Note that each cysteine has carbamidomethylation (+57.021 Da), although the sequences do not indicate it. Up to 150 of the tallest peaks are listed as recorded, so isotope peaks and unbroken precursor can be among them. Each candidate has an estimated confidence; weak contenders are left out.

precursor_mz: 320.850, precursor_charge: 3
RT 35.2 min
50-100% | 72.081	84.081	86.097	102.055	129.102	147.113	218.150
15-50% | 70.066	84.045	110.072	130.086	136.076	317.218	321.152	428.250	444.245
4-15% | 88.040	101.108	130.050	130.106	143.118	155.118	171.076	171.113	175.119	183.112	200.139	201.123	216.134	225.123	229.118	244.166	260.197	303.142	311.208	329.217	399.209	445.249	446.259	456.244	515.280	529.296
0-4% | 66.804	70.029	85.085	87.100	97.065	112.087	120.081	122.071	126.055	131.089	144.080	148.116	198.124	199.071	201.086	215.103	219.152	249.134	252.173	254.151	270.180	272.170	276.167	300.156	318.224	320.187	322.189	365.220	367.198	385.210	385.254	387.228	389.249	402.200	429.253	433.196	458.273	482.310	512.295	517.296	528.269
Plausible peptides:
- SKLDAEVAK: secure, 99%
Modifications: none | Monoisotopic mass: 959.5288 Da | Matched intensity: 77% | Cleavages seen: 7 of 8 | Protein: Catenin alpha-2 (Ctnna2, Q61301) | Organism: Mus musculus | Measured neutral mass: 959.528 Da
Fragment matches: 129.102 -> y1-H2O+ | 86.097 -> imm L/I | 84.081 -> imm K-NH3 | 147.113 -> y1+ | 72.081 -> imm V | 218.150 -> y2+ | 102.055 -> imm E | 84.045 -> imm E-H2O | 130.086 -> y1-NH3+ | 317.218 -> y3+ | 428.250 -> y4-H2O+ | 444.245 -> b4+ | 216.134 -> b2+ | 515.280 -> b5+ | 201.123 -> y2-NH3+ | 143.118 -> internal VA-CO | 229.118 -> internal LD | 200.139 -> y2-H2O+ | 171.113 -> internal VA | 446.259 -> y4+ | 88.040 -> imm D | 311.208 -> b3-H2O+ | 130.106 -> y1-H2O+ iso1 | 329.217 -> b3+ | 101.108 -> imm K | 445.249 -> b4+ iso1 | 399.209 -> b8-NH3++ | 148.116 -> y1+ iso1 | 517.296 -> y5+ | 300.156 -> internal LDA | 429.253 -> y4-H2O+ iso1 | 318.224 -> y3+ iso1 | 87.100 -> imm L/I iso1 | 219.152 -> y2+ iso1 | 198.124 -> b2-H2O+ | 201.086 -> internal AE | 131.089 -> y1-NH3+ iso1 | 85.085 -> imm K-NH3 iso1

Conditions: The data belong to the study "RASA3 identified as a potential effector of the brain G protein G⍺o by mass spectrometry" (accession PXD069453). The sample was taken from Mus musculus. Experimental condition: material: whole brain lysate immunoprecipitate; treatment: anti-Gαo IP, GDP; dose: 100 µM nucleotide; extract: gel plug in-gel tryptic digest. The enzyme used for digestion was trypsin. Instrument: Q Exactive Plus.